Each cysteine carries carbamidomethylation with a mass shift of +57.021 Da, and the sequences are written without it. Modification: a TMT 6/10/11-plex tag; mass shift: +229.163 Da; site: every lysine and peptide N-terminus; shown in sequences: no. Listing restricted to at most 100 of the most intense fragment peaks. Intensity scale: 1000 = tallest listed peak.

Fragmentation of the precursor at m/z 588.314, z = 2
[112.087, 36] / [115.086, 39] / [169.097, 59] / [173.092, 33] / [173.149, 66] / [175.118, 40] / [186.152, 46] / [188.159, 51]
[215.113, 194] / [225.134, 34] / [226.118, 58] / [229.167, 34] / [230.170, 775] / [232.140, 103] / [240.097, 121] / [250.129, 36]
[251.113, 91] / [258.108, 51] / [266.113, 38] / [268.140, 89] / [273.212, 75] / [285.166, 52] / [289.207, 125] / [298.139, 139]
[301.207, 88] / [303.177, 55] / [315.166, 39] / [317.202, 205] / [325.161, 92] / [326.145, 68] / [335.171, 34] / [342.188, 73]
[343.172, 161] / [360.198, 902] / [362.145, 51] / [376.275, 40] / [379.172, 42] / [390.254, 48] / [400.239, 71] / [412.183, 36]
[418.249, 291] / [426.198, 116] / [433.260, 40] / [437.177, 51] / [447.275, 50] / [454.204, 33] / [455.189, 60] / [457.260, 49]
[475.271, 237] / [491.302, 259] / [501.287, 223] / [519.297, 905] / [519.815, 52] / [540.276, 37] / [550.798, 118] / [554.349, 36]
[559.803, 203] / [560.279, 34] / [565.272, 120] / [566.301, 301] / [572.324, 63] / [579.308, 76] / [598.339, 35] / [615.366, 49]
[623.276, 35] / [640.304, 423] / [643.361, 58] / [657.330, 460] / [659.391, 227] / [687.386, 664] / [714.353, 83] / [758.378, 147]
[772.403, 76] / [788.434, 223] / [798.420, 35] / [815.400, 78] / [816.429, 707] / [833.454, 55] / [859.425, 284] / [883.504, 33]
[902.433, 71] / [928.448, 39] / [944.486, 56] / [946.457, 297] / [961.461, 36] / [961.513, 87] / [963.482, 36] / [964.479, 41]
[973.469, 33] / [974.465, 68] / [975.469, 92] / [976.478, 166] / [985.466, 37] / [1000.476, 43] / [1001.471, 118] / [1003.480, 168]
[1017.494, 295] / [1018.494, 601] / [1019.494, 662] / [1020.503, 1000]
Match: STTPAEQRG
Confidence: 0.99
Elemental formula: C45[13C]4H83N14[15N]O18; Monoisotopic mass: 1174.6145 Da; Bond coverage: 8 of 8; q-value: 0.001; Observed mass: 1174.613 Da; Stretches of unproven order: none
Peak identities: imm. R-NH3 112.087; internal-PA 169.097; y2-NH3 215.113; cleaved tag 230.170; y2 232.140; internal-EQ-H2O 240.097; internal-EQ 258.108; internal-QR 285.166; a1 289.207; internal-PAE 298.139; b1 317.202; y3-H2O 342.188; y3-NH3 343.172; y3 360.198; a2 390.254; b2-H2O 400.239; b2 418.249; internal-PAEQ 426.198; a3 491.302; b3-H2O 501.287; b3 519.297; b8²⁺ 550.798; y5 560.279; prec-H2O²⁺ 579.308; b4-H2O 598.339; y6-NH3 640.304; y6 657.330; a5 659.391; b5 687.386; y7 758.378; a6 788.434; b6-H2O 798.420; b6 816.429; y8 859.425; b7 944.486

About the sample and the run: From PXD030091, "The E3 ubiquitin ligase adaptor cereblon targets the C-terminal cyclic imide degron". Species in the dataset: Homo sapiens and Bos taurus. The sample: strain: MM.1S; material: cells. The protease here was trypsin. Fragmentation by HCD; spectra measured on Orbitrap Fusion Lumos.